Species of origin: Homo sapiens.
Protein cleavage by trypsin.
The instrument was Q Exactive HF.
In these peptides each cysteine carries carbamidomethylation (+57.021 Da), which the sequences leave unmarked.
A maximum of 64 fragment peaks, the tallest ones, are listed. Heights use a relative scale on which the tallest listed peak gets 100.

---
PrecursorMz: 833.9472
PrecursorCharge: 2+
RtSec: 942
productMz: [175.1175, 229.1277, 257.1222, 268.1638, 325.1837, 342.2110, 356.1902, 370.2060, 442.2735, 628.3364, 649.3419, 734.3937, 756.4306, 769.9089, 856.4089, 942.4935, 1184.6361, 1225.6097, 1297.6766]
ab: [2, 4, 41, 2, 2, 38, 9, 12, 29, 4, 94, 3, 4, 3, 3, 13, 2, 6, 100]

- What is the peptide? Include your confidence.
  GAAGIP(+15.99)GGKGEKGEPGLR, 0.90

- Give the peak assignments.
  1297.6766: y13+
649.3419: y13++
257.1222: b4+
342.2110: a5+
442.2735: y4+
942.4935: y9+
370.2060: b5+
356.1902: internal P(+15.99)GGK
1225.6097: b14+
229.1277: a4+
628.3364: y6+
756.4306: y7+
769.9089: y16++
734.3937: y15++
268.1638: internal PGL
175.1175: y1+
1184.6361: y12+

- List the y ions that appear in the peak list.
  y1, y4, y6, y7, y9, y12, y13, y15 and y16.